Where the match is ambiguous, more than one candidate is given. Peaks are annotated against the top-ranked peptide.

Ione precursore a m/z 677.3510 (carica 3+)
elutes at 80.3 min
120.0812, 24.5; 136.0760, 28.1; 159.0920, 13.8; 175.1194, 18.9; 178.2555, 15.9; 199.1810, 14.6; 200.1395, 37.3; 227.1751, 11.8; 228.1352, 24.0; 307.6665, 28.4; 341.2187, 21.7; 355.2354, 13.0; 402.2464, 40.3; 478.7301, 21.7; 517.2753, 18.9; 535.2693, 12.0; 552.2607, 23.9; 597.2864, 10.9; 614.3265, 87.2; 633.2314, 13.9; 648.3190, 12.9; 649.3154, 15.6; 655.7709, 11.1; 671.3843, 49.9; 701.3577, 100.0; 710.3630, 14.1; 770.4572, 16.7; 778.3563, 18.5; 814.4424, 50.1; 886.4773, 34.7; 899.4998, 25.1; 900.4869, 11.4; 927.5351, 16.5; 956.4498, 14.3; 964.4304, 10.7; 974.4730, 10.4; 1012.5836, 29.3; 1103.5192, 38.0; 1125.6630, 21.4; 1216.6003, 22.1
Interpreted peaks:
701.3577 → y6
614.3265 → y5
814.4424 → y7
402.2464 → y3
1103.5192 → b9
200.1395 → LN-CO internal
307.6665 → y5++
136.0760 → immonium Y
120.0812 → immonium F
228.1352 → LN internal
552.2607 → b9++
1216.6003 → b10
175.1194 → y1
517.2753 → y4
927.5351 → y8
199.1810 → LL-CO internal
710.3630 → b6
227.1751 → LL internal
974.4730 → b8
Candidate: FPQSHLTYELLSPDLNR
Confidence: 99%
PTMs: none
Formula: C92H140N24O28
Calculated monoisotopic mass: 2029.0269 Da
Mass error: +2.1 ppm
Share of listed intensity explained: 61%
Bond coverage: 9 of 16
Measured neutral mass: 2029.031 Da

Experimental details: Sample from Moorella thermoacetica ATCC 39073. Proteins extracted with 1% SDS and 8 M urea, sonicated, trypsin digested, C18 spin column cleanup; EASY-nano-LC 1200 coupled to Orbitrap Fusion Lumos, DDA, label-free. Sample details: strain: ATCC 39073. The protease here was trypsin. Spectra were acquired by HCD fragmentation; the instrument was Orbitrap Fusion Lumos.